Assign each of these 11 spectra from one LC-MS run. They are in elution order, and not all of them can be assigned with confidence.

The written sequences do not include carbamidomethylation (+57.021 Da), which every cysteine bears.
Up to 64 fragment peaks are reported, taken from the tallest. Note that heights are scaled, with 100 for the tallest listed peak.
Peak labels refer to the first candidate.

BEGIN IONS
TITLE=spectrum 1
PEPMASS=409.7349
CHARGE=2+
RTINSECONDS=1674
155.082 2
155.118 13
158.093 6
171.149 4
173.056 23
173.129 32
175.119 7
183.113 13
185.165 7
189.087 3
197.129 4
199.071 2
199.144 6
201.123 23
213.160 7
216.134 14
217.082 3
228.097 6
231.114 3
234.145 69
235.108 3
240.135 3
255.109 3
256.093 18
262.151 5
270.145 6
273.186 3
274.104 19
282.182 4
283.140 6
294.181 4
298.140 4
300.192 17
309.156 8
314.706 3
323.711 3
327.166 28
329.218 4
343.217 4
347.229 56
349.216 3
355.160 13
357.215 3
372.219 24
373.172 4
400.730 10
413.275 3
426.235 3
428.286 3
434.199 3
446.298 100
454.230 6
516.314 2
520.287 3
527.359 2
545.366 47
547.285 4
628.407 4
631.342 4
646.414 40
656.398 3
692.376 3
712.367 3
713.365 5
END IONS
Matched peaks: 171.149 VV-CO internal | 173.056 b2 | 173.129 TV-CO internal | 183.113 TV-H2O internal | 185.165 VL-CO internal | 189.087 DT-CO internal | 199.071 DT-H2O internal | 199.144 VV internal | 201.123 TV internal | 213.160 VL internal | 216.134 y2-H2O | 217.082 DT internal | 234.145 y2 | 256.093 b3-H2O | 273.186 y5++ | 274.104 b3 | 282.182 TVV-H2O internal | 300.192 TVV internal | 314.706 y6-H2O++ | 323.711 y6++ | 329.218 y3-H2O | 347.229 y3 | 355.160 b4-H2O | 372.219 y7-H2O++ | 373.172 b4 | 400.730 precursor-H2O++ | 413.275 TVVL internal | 428.286 y4-H2O | 446.298 y4 | 454.230 b5-H2O | 527.359 y5-H2O | 545.366 y5 | 628.407 y6-H2O | 646.414 y6
Likeliest peptide: GDTVVLSK
Confidence in the match: high
Next best: n/a
Calculated mass: 817.4545 Da

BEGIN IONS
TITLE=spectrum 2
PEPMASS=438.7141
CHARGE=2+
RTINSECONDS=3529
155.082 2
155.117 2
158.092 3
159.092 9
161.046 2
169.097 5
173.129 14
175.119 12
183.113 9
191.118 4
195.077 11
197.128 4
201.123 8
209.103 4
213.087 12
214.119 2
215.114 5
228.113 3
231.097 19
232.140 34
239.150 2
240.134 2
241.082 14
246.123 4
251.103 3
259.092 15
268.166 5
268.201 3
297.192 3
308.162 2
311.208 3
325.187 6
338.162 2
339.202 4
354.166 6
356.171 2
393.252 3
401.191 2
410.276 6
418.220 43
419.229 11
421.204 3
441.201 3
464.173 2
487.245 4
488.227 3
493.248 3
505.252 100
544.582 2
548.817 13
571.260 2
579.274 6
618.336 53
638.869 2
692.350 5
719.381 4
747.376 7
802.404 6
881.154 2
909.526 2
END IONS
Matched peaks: 158.092 y1-NH3 | 159.092 immonium W | 173.129 LS-CO internal | 175.119 y1 | 183.113 LS-H2O internal | 201.123 LS internal | 215.114 y2-NH3 | 231.097 a2 | 232.140 y2 | 241.082 b2-H2O | 259.092 b2 | 354.166 b3-H2O | 401.191 y3-NH3 | 418.220 y3 | 441.201 b4-H2O | 487.245 y4-H2O | 488.227 y4-NH3 | 505.252 y4 | 618.336 y5 | 747.376 y6
Likeliest peptide: EELSWGR
Confidence in the match: high
Next best: n/a
Calculated mass: 875.4137 Da

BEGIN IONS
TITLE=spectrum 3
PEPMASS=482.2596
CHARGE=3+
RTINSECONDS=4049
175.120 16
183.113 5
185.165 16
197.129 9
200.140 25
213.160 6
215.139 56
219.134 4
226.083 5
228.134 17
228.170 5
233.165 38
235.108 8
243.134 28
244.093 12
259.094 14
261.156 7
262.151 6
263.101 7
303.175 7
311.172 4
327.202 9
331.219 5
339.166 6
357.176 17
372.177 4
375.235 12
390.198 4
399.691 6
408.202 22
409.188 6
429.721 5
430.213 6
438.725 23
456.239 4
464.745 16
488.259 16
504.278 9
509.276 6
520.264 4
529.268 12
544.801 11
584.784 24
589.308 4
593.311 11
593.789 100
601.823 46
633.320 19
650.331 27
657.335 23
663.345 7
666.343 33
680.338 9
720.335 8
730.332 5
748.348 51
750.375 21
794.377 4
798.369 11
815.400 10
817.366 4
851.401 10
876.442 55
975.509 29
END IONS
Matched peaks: 175.120 y1 | 185.165 LV-CO internal | 200.140 NL-CO internal | 213.160 LV internal | 215.139 a2 | 226.083 EN-H2O internal | 228.134 NL internal | 228.170 VK internal | 243.134 b2 | 244.093 EN internal | 259.094 EE internal | 262.151 y2 | 327.202 NLV internal | 339.166 b3-H2O | 357.176 b3 | 372.177 EEL internal | 375.235 y3 | 429.721 y7-H2O++ | 430.213 y7-NH3++ | 438.725 y7++ | 488.259 y8++ | 504.278 y4 | 544.801 y9++ | 593.311 y10-NH3++ | 601.823 y10++ | 633.320 y5 | 657.335 y11-H2O++ | 666.343 y11++ | 730.332 y6-H2O | 748.348 y6 | 876.442 y7 | 975.509 y8
Likeliest peptide: LENLVKDEELSR
Confidence in the match: high
Next best: n/a
Calculated mass: 1443.7569 Da

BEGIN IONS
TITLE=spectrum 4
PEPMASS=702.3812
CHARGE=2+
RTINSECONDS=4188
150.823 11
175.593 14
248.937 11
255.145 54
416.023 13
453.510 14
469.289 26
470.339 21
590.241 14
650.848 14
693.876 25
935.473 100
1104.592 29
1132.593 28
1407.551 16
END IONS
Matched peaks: 255.145 y2-NH3 | 469.289 b4 | 693.876 precursor-NH3++ | 935.473 y9 | 1104.592 a11 | 1132.593 b11
Likeliest peptide: IAQRPFGGASFPR
Confidence in the match: low
Next best: n/a

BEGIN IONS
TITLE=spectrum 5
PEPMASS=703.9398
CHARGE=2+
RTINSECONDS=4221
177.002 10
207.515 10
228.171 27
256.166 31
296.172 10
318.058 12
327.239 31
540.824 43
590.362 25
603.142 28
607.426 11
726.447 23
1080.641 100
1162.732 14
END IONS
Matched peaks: 228.171 b2 | 327.239 b3 | 540.824 y9++ | 590.362 y10++ | 726.447 y6 | 1080.641 y9
Likeliest peptide: VKVPEKPLEVLR
Confidence in the match: fairly high
Next best: n/a
Calculated mass: 1405.8657 Da

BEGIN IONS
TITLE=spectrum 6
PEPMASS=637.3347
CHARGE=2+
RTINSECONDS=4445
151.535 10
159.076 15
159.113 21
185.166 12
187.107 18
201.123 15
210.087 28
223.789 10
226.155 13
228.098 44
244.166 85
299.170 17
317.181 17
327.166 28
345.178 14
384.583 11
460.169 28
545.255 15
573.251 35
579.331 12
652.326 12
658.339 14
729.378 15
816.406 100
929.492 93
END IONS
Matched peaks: 159.076 b2 | 159.113 SV-CO internal | 187.107 SV internal | 201.123 LS internal | 226.155 y2-H2O | 228.098 b3-H2O | 244.166 y2 | 317.181 a4 | 327.166 b4-H2O | 345.178 b4 | 460.169 SEQD internal | 729.378 y6 | 816.406 y7 | 929.492 y8
Likeliest peptide: GTSVLSEQDIPK
Confidence in the match: fairly high
Next best: n/a
Calculated mass: 1272.6561 Da

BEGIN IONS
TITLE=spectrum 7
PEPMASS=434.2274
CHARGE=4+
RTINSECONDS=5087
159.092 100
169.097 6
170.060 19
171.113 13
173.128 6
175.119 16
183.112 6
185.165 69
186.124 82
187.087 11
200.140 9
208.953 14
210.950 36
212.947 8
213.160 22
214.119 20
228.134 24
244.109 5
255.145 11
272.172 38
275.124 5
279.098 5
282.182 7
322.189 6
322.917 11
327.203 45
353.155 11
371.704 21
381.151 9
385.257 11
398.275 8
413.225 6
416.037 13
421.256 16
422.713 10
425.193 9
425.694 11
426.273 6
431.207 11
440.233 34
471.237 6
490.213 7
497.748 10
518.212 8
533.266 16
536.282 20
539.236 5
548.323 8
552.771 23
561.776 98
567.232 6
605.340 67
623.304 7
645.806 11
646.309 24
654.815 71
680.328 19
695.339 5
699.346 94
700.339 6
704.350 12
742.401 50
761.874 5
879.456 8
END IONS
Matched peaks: 159.092 immonium W | 175.119 y1 | 185.165 a2 | 186.124 NV-CO internal | 200.140 IN-CO internal | 213.160 b2 | 214.119 NV internal | 228.134 IN internal | 244.109 WG internal | 255.145 y2-NH3 | 272.172 y2 | 275.124 HH internal | 327.203 b3 | 371.704 y6++ | 381.151 GADH internal | 385.257 y3 | 398.275 a4 | 426.273 b4 | 440.233 y7++ | 471.237 HGYI internal | 497.748 y8++ | 533.266 y9++ | 548.323 y4 | 552.771 y10-H2O++ | 561.776 y10++ | 605.340 y5 | 645.806 y11-H2O++ | 646.309 y11-NH3++ | 654.815 y11++ | 695.339 y12-H2O++ | 704.350 y12++ | 742.401 y6 | 879.456 y7
Likeliest peptide: VINVWGADHHGYIPR
Confidence in the match: high
Next best: n/a
Calculated mass: 1732.8798 Da

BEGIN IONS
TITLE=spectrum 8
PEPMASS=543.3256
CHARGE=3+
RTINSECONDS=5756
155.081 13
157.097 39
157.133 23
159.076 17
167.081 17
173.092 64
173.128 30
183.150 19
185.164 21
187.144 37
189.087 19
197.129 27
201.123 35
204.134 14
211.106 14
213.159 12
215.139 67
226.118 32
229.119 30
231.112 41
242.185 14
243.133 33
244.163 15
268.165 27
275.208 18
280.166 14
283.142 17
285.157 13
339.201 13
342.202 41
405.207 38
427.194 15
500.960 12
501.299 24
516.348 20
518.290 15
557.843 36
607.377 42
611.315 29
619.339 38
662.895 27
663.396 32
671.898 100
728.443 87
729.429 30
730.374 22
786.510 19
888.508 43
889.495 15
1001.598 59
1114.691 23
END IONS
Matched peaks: 155.081 b2-H2O | 173.092 b2 | 185.164 VI-CO internal | 187.144 TI-CO internal | 197.129 TI-H2O internal | 201.123 EV-CO internal | 211.106 EV-H2O internal | 213.159 VI internal | 215.139 TI internal | 229.119 EV internal | 243.133 IE internal | 268.165 b3-H2O | 275.208 y2 | 342.202 IEV internal | 501.299 y8++ | 516.348 y4 | 557.843 y9++ | 607.377 y10++ | 662.895 y11-H2O++ | 663.396 y11-NH3++ | 671.898 y11++ | 728.443 y12++ | 888.508 y7 | 1001.598 y8 | 1114.691 y9
Likeliest peptide: ATIEVIIDKELQKK
Confidence in the match: high
Next best: n/a
Calculated mass: 1626.9556 Da

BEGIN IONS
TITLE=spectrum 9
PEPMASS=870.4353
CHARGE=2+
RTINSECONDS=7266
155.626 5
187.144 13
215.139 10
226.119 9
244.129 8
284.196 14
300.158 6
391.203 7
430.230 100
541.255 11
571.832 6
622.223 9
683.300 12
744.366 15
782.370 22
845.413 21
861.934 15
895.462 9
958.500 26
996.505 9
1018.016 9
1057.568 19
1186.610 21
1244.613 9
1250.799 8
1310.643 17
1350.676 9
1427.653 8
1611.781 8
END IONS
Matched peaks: 187.144 LT-CO internal | 215.139 LT internal | 226.119 b2-H2O | 244.129 b2 | 391.203 b3 | 430.230 y4 | 541.255 y5-NH3 | 683.300 b5 | 744.366 y6 | 782.370 b6 | 845.413 y7 | 861.934 precursor-NH3++ | 895.462 b7 | 958.500 y8 | 996.505 b8 | 1057.568 y9 | 1186.610 y10 | 1310.643 b10 | 1611.781 y13
Likeliest peptide: KDFYEVLTWQPGEK
Confidence in the match: high
Next best: n/a
Calculated mass: 1738.8566 Da

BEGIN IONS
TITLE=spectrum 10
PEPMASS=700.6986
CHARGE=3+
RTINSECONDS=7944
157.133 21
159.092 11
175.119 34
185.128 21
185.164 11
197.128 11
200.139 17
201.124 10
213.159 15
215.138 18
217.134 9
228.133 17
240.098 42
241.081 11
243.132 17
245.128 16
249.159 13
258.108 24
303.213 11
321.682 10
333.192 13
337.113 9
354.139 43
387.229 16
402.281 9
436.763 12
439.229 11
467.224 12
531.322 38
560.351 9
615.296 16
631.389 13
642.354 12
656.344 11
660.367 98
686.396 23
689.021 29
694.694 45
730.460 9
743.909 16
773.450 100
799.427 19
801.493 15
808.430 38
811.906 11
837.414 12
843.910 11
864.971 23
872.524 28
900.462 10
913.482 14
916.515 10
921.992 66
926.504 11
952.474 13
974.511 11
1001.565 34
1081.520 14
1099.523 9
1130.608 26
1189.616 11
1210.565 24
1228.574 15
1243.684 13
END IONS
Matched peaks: 175.119 y1 | 185.164 VL-CO internal | 200.139 NL-CO internal | 213.159 VL internal | 215.138 LE-CO internal | 228.133 NL internal | 240.098 b2-H2O | 241.081 b2-NH3 | 243.132 LE internal | 258.108 b2 | 303.213 y2 | 321.682 y5-H2O++ | 354.139 b3-H2O | 387.229 y6++ | 402.281 y3 | 436.763 y7++ | 467.224 b4-H2O | 531.322 y4 | 642.354 y5-H2O | 660.367 y5 | 686.396 y11++ | 694.694 precursor-H2O+++ | 743.909 y12++ | 773.450 y6 | 799.427 y13-H2O++ | 808.430 y13++ | 864.971 y14++ | 872.524 y7 | 913.482 y15-NH3++ | 921.992 y15++ | 952.474 b8-H2O | 1001.565 y8 | 1081.520 b9-H2O | 1099.523 b9 | 1130.608 y9 | 1210.565 b10-H2O | 1228.574 b10 | 1243.684 y10
Likeliest peptide: EQNLEDKLEEVLEEVKR
Confidence in the match: high
Next best: n/a
Calculated mass: 2099.0746 Da

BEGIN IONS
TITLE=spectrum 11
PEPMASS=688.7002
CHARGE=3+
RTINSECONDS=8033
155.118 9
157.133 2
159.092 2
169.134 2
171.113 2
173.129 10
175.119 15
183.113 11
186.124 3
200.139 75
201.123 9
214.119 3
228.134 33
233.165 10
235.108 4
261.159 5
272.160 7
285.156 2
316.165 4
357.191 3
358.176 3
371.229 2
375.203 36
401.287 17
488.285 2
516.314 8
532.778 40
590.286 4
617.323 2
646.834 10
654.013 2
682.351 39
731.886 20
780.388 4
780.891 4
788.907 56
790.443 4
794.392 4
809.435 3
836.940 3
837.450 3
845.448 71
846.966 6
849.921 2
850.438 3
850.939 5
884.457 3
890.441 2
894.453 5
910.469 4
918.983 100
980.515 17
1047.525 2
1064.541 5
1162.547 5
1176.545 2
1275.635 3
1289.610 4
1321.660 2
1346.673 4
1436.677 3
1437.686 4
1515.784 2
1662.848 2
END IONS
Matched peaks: 171.113 VA internal | 175.119 y1 | 186.124 NV-CO internal | 200.139 a2 | 214.119 NV internal | 228.134 b2 | 233.165 LF-CO internal | 261.159 LF internal | 285.156 NVA internal | 357.191 b3-H2O | 358.176 b3-NH3 | 375.203 b3 | 401.287 y3 | 488.285 b4 | 516.314 y4 | 532.778 y9++ | 590.286 y10++ | 646.834 y11++ | 682.351 y12++ | 731.886 y13++ | 780.388 y14-NH3++ | 780.891 y14-NH3++ isotope | 788.907 y14++ | 836.940 y15-NH3++ | 845.448 y15++ | 884.457 y8-NH3 | 910.469 y16-NH3++ | 918.983 y16++ | 1047.525 y9-NH3 | 1064.541 y9 | 1162.547 y10-NH3 | 1275.635 y11-NH3 | 1346.673 y12-NH3
Likeliest peptide: NLFLNVAIDYGGRDDILR
Confidence in the match: high
Next best: n/a
Calculated mass: 2063.0800 Da

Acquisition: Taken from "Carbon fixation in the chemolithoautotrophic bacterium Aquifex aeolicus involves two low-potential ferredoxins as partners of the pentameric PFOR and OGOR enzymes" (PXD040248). Sampled organism(s): Aquifex aeolicus. The sample: strain: VF5; material: cells; medium: SME mineral medium with H2/CO2 and thiosulfate; time: late exponential phase; extract: soluble fraction. Protease: trypsin. Acquisition: HCD on Q Exactive.